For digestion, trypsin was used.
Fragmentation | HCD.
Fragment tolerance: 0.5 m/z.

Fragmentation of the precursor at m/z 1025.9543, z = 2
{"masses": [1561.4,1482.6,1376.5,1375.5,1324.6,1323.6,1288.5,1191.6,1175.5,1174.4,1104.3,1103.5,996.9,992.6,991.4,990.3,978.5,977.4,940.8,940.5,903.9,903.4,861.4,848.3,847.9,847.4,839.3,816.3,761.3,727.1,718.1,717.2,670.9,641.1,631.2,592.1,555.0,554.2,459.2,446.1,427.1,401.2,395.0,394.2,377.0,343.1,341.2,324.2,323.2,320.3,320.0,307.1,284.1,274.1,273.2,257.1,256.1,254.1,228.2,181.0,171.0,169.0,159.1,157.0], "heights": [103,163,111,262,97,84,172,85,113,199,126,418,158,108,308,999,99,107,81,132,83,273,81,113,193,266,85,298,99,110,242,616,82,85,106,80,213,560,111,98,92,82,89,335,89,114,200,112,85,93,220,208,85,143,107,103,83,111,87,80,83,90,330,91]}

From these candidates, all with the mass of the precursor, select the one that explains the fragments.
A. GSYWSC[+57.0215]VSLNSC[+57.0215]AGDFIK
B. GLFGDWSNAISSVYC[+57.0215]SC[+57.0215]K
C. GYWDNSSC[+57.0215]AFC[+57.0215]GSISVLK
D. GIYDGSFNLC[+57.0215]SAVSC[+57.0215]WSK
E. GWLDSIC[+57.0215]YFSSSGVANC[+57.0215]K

Option B, GLFGDWSNAISSVYC[+57.0215]SC[+57.0215]K.

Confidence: very high, 99%
Ions assigned: {"y2": 307.1, "y3": 394.2, "y4": 554.2, "y5": 717.2, "y6": 816.3, "y7": 903.4, "y8": 990.3, "y9": 1103.5, "y10": 1174.4, "y11": 1288.5, "y12": 1375.5, "y16++": 940.8, "b2": 171.0, "y3-NH3": 377.0, "imm. W": 159.1, "y3 13C": 395.0, "y4 13C": 555.0, "y5 13C": 718.1, "y8 13C": 991.4, "y9 13C": 1104.3, "y10 13C": 1175.5, "y12 13C": 1376.5}